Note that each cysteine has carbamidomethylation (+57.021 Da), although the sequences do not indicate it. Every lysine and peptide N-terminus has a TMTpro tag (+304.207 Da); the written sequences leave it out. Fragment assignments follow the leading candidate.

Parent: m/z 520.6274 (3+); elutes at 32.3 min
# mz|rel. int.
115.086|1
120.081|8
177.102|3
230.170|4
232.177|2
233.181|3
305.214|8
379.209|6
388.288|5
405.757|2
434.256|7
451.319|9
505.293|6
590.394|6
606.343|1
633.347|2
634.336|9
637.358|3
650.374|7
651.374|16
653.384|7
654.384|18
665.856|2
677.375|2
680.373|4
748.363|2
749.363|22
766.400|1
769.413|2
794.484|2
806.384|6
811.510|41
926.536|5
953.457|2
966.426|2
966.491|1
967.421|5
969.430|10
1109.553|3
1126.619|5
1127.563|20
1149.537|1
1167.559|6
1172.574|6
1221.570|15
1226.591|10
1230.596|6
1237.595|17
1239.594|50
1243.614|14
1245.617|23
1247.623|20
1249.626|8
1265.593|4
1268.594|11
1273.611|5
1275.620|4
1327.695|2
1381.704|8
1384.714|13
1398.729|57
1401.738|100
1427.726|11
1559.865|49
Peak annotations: y1 +K at 451.319, y4 +GFR at 811.510, y5 +D at 926.536, y7 +AE at 1126.619, b1 +E at 434.256, b2 +A at 505.293, b3 +E at 634.336, b4 +D at 749.363, b5 +G at 806.384, b6 +F at 953.457, b7 +R at 1109.553, y2-NH3 at 590.394, y4-NH3 at 794.484, a3 at 606.343, p at 1559.865, imm(F) at 120.081, whole tag at 305.214
Likeliest peptide: EAEDGFRK
ID confidence: high, 99%
Mods: only the fixed ones
Theoretical neutral mass: 1558.8601 Da
Precursor error: +0.2 ppm
Matched intensity: 27%
Backbone bonds with an ion: 7 of 7
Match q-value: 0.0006
Order not fixed by the main ion series: none

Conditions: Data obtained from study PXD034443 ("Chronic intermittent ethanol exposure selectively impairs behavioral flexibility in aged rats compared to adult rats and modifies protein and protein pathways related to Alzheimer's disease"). Derived from Rattus norvegicus. Recorded for this sample: material: hippocampus; time: aged (70 weeks old at start); tmt mix: ethanol gavage and water gavage rats; fraction: 19. Proteins were digested with trypsin. MS used: Q Exactive HF.